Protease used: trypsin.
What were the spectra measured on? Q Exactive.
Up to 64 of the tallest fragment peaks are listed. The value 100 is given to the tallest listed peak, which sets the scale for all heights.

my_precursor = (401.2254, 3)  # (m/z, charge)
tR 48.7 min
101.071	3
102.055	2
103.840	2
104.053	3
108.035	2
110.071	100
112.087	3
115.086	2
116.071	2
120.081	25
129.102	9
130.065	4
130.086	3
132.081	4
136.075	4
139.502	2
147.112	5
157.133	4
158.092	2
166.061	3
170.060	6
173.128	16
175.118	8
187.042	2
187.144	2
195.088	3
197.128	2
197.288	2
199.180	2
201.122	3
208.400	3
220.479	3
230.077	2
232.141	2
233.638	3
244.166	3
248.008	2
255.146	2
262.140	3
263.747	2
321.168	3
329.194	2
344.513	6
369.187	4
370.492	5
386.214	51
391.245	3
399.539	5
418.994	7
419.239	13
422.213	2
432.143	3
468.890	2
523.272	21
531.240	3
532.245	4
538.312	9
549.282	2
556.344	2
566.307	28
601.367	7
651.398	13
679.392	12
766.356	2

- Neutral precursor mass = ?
  The expression (m/z − 1.00728) × 3 evaluates to 1200.654 Da.

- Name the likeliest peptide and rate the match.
  RYVFIHGGPR [0.99]

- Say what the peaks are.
  110.07 immonium H, 112.09 immonium R-NH3, 120.08 immonium F, 136.08 immonium Y, 158.09 y1-NH3, 175.12 y1, 195.09 int HG, 255.15 y2-NH3, 262.14 y5++, 329.19 y3, 369.19 y4-NH3, 386.21 y4, 391.25 a3, 419.24 b3, 523.27 y5, 538.31 a4, 549.28 b4-NH3, 566.31 b4, 651.40 a5, 679.39 b5

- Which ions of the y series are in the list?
  y1, y3, y4 and y5.

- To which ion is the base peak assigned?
  Identity of m/z 110.071: immonium H - the immonium ion of histidine.